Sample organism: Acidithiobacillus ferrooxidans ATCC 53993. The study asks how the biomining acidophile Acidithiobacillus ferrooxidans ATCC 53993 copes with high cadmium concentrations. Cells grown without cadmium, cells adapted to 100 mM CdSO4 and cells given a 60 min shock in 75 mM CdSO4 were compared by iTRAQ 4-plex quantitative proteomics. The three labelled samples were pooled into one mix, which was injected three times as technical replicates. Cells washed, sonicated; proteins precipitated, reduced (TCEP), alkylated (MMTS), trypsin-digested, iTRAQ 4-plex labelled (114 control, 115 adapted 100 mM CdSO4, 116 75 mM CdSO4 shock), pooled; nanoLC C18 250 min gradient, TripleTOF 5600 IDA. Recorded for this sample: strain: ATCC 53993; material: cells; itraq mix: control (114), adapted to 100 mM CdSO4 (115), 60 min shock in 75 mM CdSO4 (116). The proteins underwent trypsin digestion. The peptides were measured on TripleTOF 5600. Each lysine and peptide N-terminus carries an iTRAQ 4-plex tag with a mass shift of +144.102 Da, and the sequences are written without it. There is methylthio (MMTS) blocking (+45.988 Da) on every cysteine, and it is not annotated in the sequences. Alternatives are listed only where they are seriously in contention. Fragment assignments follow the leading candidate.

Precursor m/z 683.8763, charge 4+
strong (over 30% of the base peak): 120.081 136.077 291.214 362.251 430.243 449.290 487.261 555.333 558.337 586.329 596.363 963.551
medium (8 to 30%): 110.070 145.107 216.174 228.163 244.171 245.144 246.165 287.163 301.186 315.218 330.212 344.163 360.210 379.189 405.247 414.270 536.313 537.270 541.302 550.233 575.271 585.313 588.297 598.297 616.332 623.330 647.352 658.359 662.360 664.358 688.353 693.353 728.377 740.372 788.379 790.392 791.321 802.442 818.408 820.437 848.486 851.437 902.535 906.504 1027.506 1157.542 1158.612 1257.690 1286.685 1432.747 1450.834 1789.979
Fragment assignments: Imm-F (120.081) | Imm-Y (136.077) | y1 (291.214) | b2 (315.218) | y2 (362.251) | b3 (430.243) | y3 (449.290) | b4 (487.261) | a5 (558.337) | b5 (586.329) | y4 (596.363) | y7 (906.504) | y8 (963.551) | y11 (1450.834)
Sequences that fit:
  VADGVVYFDTAQSKGPNVFSAK (90%)
Error: +7.8 ppm
Share of listed intensity explained: 43%
Taxon: Acidithiobacillus ferrooxidans
Measured neutral mass: 2731.476 Da